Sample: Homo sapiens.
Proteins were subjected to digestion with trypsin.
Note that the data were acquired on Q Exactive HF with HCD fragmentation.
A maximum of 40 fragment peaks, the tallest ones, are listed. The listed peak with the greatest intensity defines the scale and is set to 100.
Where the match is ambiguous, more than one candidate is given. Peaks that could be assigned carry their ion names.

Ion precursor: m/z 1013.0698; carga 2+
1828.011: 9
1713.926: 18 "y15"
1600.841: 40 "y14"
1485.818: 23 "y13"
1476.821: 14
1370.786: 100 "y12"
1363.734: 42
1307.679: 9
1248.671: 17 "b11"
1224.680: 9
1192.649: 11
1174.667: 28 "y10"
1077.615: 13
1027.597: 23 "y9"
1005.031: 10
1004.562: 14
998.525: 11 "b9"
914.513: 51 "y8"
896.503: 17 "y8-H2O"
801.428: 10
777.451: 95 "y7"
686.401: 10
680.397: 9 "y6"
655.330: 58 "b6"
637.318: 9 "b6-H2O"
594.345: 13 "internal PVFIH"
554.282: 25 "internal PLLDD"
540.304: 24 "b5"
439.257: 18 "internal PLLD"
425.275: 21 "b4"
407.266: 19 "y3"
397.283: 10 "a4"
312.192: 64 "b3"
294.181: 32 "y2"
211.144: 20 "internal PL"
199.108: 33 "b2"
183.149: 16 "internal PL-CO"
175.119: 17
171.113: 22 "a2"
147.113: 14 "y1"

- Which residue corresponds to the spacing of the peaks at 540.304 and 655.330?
  The distance between the peaks is 115.026, which fits the residue mass of aspartate (D), 115.027.

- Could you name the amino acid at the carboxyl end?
  Lysine, symbol K.

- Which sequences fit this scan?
  TPLLDDPVFIHPSSVLFK, probability 0.90

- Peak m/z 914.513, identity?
  Peak at m/z 914.513, assigned y8: the last 8 residues (HPSSVLFK), charge 1+.

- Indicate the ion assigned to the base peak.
  The peak at m/z 1370.786 is the ion y12, which here means the last 12 residues (PVFIHPSSVLFK), charge 1+.

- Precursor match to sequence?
  Theory gives m/z 1013.0564; the error is then +13.2 ppm.